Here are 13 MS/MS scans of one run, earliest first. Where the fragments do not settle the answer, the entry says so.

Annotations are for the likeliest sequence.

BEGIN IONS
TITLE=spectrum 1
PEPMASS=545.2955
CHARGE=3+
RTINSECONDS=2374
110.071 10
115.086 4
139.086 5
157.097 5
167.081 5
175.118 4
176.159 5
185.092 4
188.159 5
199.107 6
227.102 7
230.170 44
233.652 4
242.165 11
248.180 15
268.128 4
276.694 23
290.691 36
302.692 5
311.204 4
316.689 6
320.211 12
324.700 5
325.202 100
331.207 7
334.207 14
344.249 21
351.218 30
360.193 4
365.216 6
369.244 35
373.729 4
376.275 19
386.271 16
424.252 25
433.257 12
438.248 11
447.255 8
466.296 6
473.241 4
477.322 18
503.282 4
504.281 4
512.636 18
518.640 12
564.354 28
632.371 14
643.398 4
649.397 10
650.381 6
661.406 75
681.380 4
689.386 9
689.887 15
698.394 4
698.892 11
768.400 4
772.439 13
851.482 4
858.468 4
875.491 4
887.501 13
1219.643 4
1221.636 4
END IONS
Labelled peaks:
b4-H3PO4++: 325.202
y4: 661.406
intact tag: 230.170
b3++: 290.691
y3: 564.354
y1: 376.275
y2: 477.322
p-H3PO4+++: 512.636
b1: 386.271
y6: 887.501
y5-H2O: 772.439
b2++: 242.165
b6-H3PO4++: 438.248
b4-H3PO4: 649.397
y4++: 331.207
int PE: 227.102
int PE-CO: 199.107
b2-NH3: 466.296
int PS-CO: 157.097
int PS-H2O: 167.081
b2-NH3++: 233.652
b6-H3PO4: 875.491
y4-H2O: 643.398
b5-H3PO4++: 373.729
int PS: 185.092
Best hit: [TMT6plex]-RPPS[Phospho]PEPSTK[TMT6plex] - confident
Theoretical neutral mass: 1632.8642 Da
Bonds covered: 8 of 9

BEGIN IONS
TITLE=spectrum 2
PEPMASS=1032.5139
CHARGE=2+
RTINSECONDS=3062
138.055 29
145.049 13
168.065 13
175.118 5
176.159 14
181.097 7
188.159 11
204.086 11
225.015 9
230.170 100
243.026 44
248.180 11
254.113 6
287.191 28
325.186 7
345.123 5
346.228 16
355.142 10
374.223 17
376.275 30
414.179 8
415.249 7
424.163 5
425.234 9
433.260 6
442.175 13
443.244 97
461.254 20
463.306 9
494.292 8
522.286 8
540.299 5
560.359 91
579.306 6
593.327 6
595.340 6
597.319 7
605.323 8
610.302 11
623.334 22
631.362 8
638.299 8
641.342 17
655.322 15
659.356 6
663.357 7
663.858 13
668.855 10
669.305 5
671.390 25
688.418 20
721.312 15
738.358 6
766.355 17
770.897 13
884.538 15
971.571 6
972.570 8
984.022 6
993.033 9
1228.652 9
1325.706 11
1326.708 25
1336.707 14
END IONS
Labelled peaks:
intact tag: 230.170
b3-H2O: 443.244
y3: 560.359
y1: 376.275
b1: 287.191
y4-NH3: 671.390
y4: 688.418
b3: 461.254
b5-H3PO4: 641.342
b2: 374.223
a2: 346.228
y6: 884.538
b5-H2O: 721.312
int PPC[Carbamidomethyl]S: 442.175
y10: 1325.706
int PPC[Carbamidomethyl]: 355.142
y2: 463.306
y9: 1228.652
int PPC[Carbamidomethyl]SPV: 638.299
y10++: 663.357
int PVQ: 325.186
a3: 433.260
y7: 971.571
int PC[Carbamidomethyl]S: 345.123
b4-H2O: 540.299
int PC[Carbamidomethyl]SPVQ: 669.305
Best hit: [TMT6plex]-GSSPT[Phospho]PPC[Carbamidomethyl]SPVQPSK[TMT6plex] - tentative / [TMT6plex]-GSS[Phospho]PTPPC[Carbamidomethyl]SPVQPSK[TMT6plex] - tentative

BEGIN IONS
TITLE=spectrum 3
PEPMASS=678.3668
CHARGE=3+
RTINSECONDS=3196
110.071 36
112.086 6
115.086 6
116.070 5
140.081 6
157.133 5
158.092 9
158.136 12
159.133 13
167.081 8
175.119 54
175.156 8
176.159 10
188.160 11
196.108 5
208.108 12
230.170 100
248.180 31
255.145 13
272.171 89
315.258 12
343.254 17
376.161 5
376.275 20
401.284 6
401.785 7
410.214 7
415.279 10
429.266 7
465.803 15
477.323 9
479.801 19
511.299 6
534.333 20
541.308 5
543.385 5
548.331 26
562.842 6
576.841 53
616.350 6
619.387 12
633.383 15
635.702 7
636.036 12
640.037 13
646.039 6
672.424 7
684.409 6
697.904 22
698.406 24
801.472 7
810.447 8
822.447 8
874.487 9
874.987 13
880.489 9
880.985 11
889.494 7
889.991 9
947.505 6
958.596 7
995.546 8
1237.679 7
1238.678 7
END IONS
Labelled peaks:
intact tag: 230.170
y2: 272.171
y1: 175.119
b6++: 576.841
immonium H: 110.071
b5++: 548.331
b8++ 13C: 698.406
b8++: 697.904
b4++: 479.801
b1: 343.254
b7++: 633.383
y2-NH3: 255.145
a1: 315.258
b3++: 415.279
y1-NH3: 158.092
b4: 958.596
int K[TMT6plex]EE: 616.350
immonium R-NH3: 112.086
y5-H3PO4: 541.308
Best hit: [TMT6plex]-LK[TMT6plex]EEHGIELSS[Phospho]PR - fairly confident
Theoretical neutral mass: 2032.0760 Da
Bonds covered: 9 of 12

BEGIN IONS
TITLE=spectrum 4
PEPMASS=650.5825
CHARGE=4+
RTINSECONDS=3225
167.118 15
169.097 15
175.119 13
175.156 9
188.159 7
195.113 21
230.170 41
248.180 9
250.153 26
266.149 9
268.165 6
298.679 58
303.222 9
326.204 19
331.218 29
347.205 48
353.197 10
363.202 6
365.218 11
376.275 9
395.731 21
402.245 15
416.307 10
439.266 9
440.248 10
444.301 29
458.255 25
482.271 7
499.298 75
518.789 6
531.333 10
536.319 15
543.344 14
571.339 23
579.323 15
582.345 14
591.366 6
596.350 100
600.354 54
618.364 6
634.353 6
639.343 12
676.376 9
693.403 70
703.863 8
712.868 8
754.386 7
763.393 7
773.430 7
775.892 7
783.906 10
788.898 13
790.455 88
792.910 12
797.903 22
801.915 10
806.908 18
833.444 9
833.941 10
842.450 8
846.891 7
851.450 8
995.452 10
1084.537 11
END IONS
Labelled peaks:
y6: 596.350
y8: 790.455
y5: 499.298
y7: 693.403
y6++: 298.679
b4-H2O: 600.354
y7++: 347.205
intact tag: 230.170
b2: 444.301
b1: 331.218
y5++: 250.153
y8++: 395.731
int PP: 195.113
b14-H3PO4++: 806.908
y6-NH3: 579.323
y4: 402.245
int PP-CO: 167.118
int PA: 169.097
y1: 175.119
int PPAV: 365.218
b3: 531.333
a2: 416.307
y7-NH3: 676.376
a1: 303.222
int PPA: 266.149
b12-H3PO4++: 712.868
y8-NH3: 773.430
y5-NH3: 482.271
b13-H3PO4++: 763.393
b14-H2O++: 846.891
int PPPA: 363.202
int PAV: 268.165
b4: 618.364
Best hit: [TMT6plex]-TLSSPS[Phospho]NRPSGETSVPPPPAVGR - doubtful / [TMT6plex]-TLSS[Phospho]PSNRPSGETSVPPPPAVGR - doubtful / [TMT6plex]-TLSSPSNRPS[Phospho]GETSVPPPPAVGR - doubtful

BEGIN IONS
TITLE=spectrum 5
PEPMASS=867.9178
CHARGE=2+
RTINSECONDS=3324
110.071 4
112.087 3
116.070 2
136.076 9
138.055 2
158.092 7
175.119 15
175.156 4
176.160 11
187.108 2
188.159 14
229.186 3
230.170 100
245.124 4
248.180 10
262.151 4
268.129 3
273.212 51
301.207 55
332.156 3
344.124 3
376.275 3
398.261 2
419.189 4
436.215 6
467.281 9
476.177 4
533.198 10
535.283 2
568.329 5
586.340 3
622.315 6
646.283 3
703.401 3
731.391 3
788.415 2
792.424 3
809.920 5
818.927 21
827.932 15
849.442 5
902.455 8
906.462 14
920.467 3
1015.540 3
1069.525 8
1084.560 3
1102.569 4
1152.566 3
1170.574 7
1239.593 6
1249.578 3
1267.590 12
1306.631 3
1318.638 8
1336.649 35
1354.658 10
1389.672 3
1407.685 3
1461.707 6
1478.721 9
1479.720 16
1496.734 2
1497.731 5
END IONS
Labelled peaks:
intact tag: 230.170
b1: 301.207
a1: 273.212
y14-H3PO4: 1336.649
p-H3PO4++: 818.927
y1: 175.119
y10: 906.462
b3-H3PO4: 467.281
immonium Y: 136.076
y11: 1069.525
b8-H3PO4: 902.455
y1-NH3: 158.092
y12: 1170.574
y4: 436.215
y13-H3PO4: 1239.593
y6: 622.315
b4-H3PO4: 568.329
y9: 849.442
y2-NH3: 245.124
y2: 262.151
y4-NH3: 419.189
b10-H3PO4: 1102.569
b9-H3PO4: 1015.540
b5-H3PO4: 731.391
y12-H2O: 1152.566
y8: 792.424
immonium R-NH3: 112.087
y3-NH3: 332.156
y5: 535.283
b6-H3PO4: 788.415
int SV: 187.108
b2: 398.261
Best hit: [TMT6plex]-APS[Phospho]TYGGGLSVSSSR - confident
Theoretical neutral mass: 1733.8188 Da
Bonds covered: 12 of 14

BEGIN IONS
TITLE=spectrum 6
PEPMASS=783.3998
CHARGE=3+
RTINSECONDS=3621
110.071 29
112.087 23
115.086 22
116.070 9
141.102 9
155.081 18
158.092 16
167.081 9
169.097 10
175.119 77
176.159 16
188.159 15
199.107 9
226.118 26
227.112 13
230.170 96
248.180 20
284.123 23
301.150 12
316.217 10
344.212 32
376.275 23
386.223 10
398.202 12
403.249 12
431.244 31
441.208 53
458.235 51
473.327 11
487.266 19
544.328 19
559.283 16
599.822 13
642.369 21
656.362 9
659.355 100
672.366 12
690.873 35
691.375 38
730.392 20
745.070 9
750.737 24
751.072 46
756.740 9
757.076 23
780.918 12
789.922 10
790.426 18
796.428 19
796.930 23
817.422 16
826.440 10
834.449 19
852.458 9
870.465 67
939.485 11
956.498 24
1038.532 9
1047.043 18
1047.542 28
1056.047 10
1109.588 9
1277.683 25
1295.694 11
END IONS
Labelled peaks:
b4: 659.355
intact tag: 230.170
y1: 175.119
y8: 870.465
y4-NH3: 441.208
y4: 458.235
p-H3PO4+++ 13C: 751.072
b12-H3PO4++ 13C: 691.375
b12-H3PO4++: 690.873
b1: 344.212
b2: 431.244
int PAG: 226.118
y13-H3PO4: 1277.683
b7-NH3: 956.498
p-H3PO4+++: 750.737
immonium R-NH3: 112.087
int PGE: 284.123
y16-H3PO4++ 13C: 796.930
b5: 730.392
b7++: 487.266
b3: 544.328
y16-H3PO4++: 796.428
int PG: 155.081
b14-H3PO4++ 13C: 790.426
y1-NH3: 158.092
b6: 817.422
y5: 559.283
b10++: 599.822
a2: 403.249
y6: 672.366
y9-H3PO4: 939.485
a1: 316.217
int PA: 169.097
b14-H3PO4++: 789.922
y11-H3PO4: 1109.588
int PT: 199.107
b11++: 656.362
y8-H2O: 852.458
int PA-CO: 141.102
Best hit: [TMT6plex]-NSLDASRPAGLS[Phospho]PTLTPGER - confident
Theoretical neutral mass: 2347.1736 Da
Bonds covered: 14 of 19

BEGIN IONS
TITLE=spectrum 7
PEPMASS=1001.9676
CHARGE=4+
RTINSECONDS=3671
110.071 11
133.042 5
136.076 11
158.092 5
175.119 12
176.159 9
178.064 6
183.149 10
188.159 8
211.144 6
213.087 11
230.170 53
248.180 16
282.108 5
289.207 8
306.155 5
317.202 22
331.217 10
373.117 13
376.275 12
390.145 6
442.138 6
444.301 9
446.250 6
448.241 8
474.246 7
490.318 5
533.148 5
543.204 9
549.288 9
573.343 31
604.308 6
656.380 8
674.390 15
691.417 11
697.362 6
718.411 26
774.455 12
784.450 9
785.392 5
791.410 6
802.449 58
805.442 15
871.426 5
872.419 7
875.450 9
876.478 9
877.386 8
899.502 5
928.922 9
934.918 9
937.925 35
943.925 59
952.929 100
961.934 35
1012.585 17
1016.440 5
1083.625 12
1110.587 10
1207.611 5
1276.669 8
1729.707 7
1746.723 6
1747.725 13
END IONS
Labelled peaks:
b5: 802.449
intact tag: 230.170
b3: 573.343
y4: 718.411
b7: 1012.585
y5: 805.442
b4: 674.390
int PDC[Carbamidomethyl]: 373.117
b8: 1083.625
y1: 376.275
a5: 774.455
immonium H: 110.071
b1: 331.217
y8: 1110.587
int PSDQD: 543.204
b2: 444.301
y15-H3PO4++: 875.450
y6: 876.478
y10-H3PO4: 1276.669
b4-H2O: 656.380
int PAPAH: 474.246
y13-H3PO4++: 791.410
y2: 490.318
int PDC[Carbamidomethyl]C[Carbamidomethyl]: 533.148
int PAH: 306.155
immonium C(cam): 133.042
b6: 899.502
Best hit: [TMT6plex]-TLETQPLAPDC[Carbamidomethyl]C[Carbamidomethyl]PSDQDPAPAHPS[Phospho]PHASPMNK[TMT6plex] - confident
Theoretical neutral mass: 4003.8310 Da
Bonds covered: 14 of 31

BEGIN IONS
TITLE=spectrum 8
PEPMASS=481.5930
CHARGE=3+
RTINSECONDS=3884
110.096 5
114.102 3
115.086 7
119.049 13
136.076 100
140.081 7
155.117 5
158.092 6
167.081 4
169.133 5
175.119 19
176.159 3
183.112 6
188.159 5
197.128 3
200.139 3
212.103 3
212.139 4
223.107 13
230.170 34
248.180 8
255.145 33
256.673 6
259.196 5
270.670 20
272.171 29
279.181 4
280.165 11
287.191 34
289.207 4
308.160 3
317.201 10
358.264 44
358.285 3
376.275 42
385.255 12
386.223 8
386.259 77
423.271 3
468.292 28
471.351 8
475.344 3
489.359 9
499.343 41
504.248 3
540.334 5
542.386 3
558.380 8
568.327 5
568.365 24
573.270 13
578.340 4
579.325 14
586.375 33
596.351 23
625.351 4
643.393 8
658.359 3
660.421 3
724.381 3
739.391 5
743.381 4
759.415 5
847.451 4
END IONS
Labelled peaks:
immonium Y: 136.076
b2: 386.259
a2: 358.264
b3: 499.343
b1: 287.191
intact tag: 230.170
y2-NH3: 255.145
b4: 586.375
y2: 272.171
y4-H3PO4: 468.292
b4-H2O: 568.365
y5-H3PO4: 596.351
y1: 175.119
y3: 385.255
a3: 471.351
a4: 558.380
y1-NH3: 158.092
y6-H3PO4: 759.415
a1: 259.196
Best hit: [TMT6plex]-GVISYQT[Phospho]LPR - confident
Theoretical neutral mass: 1441.7533 Da
Bonds covered: 7 of 9

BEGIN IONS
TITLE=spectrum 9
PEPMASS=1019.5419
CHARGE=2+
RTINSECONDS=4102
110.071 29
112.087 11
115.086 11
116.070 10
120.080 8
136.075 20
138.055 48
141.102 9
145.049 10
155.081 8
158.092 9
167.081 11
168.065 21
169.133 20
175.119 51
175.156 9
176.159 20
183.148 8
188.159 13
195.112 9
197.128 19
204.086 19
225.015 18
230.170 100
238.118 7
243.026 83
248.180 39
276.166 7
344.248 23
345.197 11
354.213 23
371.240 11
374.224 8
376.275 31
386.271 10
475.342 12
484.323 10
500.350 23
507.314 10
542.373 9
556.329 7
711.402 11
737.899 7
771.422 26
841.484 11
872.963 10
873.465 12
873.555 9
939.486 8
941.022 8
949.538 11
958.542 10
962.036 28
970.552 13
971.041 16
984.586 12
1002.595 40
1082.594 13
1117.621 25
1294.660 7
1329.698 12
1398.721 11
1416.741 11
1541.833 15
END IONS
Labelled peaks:
intact tag: 230.170
y1: 175.119
y8: 1002.595
y9: 1117.621
y3-NH3: 354.213
immonium Y: 136.075
p-H3PO4++: 970.552
y8-H2O: 984.586
y11: 1329.698
immonium R-NH3: 112.087
y3: 371.240
y12-H3PO4: 1398.721
y4: 484.323
b1: 386.271
b2: 542.373
y7: 873.555
y1-NH3: 158.092
Best hit: [TMT6plex]-RRS[Phospho]PDDELLYLPVR - confident
Theoretical neutral mass: 2037.0611 Da
Bonds covered: 9 of 13

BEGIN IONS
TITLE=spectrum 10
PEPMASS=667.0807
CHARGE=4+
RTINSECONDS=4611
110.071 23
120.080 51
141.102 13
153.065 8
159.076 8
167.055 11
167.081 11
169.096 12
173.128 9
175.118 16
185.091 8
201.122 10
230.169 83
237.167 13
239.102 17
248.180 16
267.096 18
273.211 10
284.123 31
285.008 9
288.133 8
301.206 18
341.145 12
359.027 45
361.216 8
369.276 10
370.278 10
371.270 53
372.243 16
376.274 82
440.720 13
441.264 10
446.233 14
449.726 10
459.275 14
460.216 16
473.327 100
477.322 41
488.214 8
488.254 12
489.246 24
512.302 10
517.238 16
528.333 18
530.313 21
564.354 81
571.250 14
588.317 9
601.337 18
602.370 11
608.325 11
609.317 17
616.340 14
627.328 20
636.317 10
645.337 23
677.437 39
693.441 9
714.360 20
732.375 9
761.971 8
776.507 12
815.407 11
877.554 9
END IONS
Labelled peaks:
intact tag: 230.169
y1: 376.274
y3: 564.354
immonium F: 120.080
y2: 477.322
y4: 677.437
int PAD: 284.123
b5: 645.337
b4: 530.313
b5-H2O: 627.328
b6-H2O: 714.360
b1: 301.206
b2: 372.243
b3: 459.275
y5: 776.507
int PADG: 341.145
b7-H2O: 815.407
b4-H2O: 512.302
a1: 273.211
b3-H2O: 441.264
y6: 877.554
b6: 732.375
int PADGF: 488.214
Best hit: [TMT6plex]-AASADSTTEGT[Phospho]PADGFTVLSTK[TMT6plex] - tentative / [TMT6plex]-AASADST[Phospho]TEGTPADGFTVLSTK[TMT6plex] - doubtful / [TMT6plex]-AASADSTT[Phospho]EGTPADGFTVLSTK[TMT6plex] - doubtful / [TMT6plex]-AASADS[Phospho]TTEGTPADGFTVLSTK[TMT6plex] - doubtful

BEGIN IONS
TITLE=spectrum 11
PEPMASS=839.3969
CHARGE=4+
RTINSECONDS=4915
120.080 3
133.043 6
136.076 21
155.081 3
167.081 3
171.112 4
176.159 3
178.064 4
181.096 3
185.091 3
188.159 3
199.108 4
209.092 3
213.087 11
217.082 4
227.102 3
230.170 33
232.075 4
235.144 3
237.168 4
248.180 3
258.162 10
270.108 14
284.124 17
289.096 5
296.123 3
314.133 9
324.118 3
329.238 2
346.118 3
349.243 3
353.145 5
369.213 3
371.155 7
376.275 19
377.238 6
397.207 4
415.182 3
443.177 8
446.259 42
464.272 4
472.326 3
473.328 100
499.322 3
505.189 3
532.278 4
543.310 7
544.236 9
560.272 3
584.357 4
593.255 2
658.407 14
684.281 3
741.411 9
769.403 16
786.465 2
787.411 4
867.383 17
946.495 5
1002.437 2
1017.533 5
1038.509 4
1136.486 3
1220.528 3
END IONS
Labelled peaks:
y2: 473.328
b2-H3PO4: 446.259
intact tag: 230.170
immonium Y: 136.076
y1: 376.275
b5: 867.383
int EPG: 284.124
b5-H3PO4: 769.403
int PGD: 270.108
y4: 658.407
int PD: 213.087
b2: 544.236
int DTP: 314.133
int PTDE: 443.177
int PGDT: 371.155
b3-H3PO4: 543.310
immonium C(cam): 133.043
b1: 377.238
y7: 1017.533
int C[Carbamidomethyl]Q: 289.096
y6: 946.495
int PDAL: 397.207
int DT: 217.082
y3-NH3: 584.357
int AC[Carbamidomethyl]: 232.075
int TP: 199.108
y2++: 237.168
b8-H3PO4: 1038.509
int VA: 171.112
b8: 1136.486
a1: 349.243
int PG: 155.081
int C[Carbamidomethyl]QG: 346.118
immonium F: 120.080
int PD-CO: 185.091
int TP-H2O: 181.096
int DTP-H2O: 296.123
int PE: 227.102
int PE-H2O: 209.092
int PDALY: 560.272
int DTPT: 415.182
int PPEPGD: 593.255
y5: 786.465
Best hit: [TMT6plex]-FS[Phospho]PPEPGDTPTDEPDALYVAC[Carbamidomethyl]QGQPK[TMT6plex] - fairly confident
Theoretical neutral mass: 3353.5569 Da
Bonds covered: 10 of 25

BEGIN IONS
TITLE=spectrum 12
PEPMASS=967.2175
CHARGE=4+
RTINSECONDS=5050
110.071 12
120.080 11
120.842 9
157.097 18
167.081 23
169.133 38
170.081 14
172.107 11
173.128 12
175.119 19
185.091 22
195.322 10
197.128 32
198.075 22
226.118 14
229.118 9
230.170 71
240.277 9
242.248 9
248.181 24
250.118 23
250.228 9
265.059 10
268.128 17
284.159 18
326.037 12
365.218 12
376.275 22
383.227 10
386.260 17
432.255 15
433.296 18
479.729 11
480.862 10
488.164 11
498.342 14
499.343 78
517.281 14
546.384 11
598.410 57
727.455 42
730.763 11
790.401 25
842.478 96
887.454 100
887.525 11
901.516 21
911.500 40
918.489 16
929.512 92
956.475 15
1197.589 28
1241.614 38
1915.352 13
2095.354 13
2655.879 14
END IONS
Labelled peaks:
y9: 887.454
b6: 842.478
b7: 929.512
b3: 499.343
intact tag: 230.170
b4: 598.410
b5: 727.455
b7-H2O: 911.500
y13-H3PO4: 1241.614
int PV-CO: 169.133
int PV: 197.128
y8: 790.401
int SP-H2O: 167.081
int SP: 185.091
a7: 901.516
y1: 175.119
int SPV: 284.159
int SP-CO: 157.097
b2: 386.260
y10-H3PO4: 956.475
y4: 432.255
int SPVV: 383.227
int S[Phospho]P: 265.059
int VE: 229.118
Best hit: [TMT6plex]-VGLVEDSPSTAGDGDDSPVVSLTVPSTS[Phospho]PPSSSGLSR - fairly confident
Theoretical neutral mass: 3864.8357 Da
Bonds covered: 10 of 36

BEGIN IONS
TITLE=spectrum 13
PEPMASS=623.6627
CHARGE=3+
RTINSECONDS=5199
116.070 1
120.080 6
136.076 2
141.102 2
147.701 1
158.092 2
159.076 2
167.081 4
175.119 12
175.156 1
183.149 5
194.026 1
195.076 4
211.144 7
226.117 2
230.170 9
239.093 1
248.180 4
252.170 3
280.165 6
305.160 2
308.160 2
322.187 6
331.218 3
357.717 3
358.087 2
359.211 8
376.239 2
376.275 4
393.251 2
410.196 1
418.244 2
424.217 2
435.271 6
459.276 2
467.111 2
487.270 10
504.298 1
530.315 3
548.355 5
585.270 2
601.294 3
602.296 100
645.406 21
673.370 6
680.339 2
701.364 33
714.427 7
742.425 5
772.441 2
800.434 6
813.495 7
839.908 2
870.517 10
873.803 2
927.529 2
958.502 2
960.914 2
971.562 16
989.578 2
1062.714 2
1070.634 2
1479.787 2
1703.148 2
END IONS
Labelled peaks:
b3: 602.296
b4: 701.364
y5: 645.406
y9-H3PO4: 971.562
y1: 175.119
b2: 487.270
y8-H3PO4: 870.517
intact tag: 230.170
b1: 359.211
y6-H3PO4: 714.427
y7-H3PO4: 813.495
int PL: 211.144
y2: 322.187
a4: 673.370
y3: 435.271
immonium F: 120.080
b5: 800.434
y4: 548.355
int PL-CO: 183.149
y6-H3PO4++: 357.717
a1: 331.218
a5: 772.441
y10-H3PO4: 1070.634
y1-NH3: 158.092
a2: 459.276
y2-NH3: 305.160
b7: 958.502
int TG: 159.076
b3-NH3: 585.270
y3-NH3: 418.244
Best hit: [TMT6plex]-EQDVVTGVS[Phospho]PLLFR - confident
Theoretical neutral mass: 1867.9648 Da
Bonds covered: 11 of 13

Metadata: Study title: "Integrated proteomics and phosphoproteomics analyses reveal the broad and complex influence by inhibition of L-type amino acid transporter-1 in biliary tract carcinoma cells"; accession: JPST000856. The sample is from Homo sapiens. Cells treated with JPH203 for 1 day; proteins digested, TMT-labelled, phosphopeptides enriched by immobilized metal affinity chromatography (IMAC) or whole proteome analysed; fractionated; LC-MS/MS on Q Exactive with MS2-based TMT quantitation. Recorded for this sample: strain: KKU-213; material: biliary tract cancer cells; extract: IMAC phosphopeptide enrichment. Cleavage enzyme: trypsin. MS instrument: Q Exactive.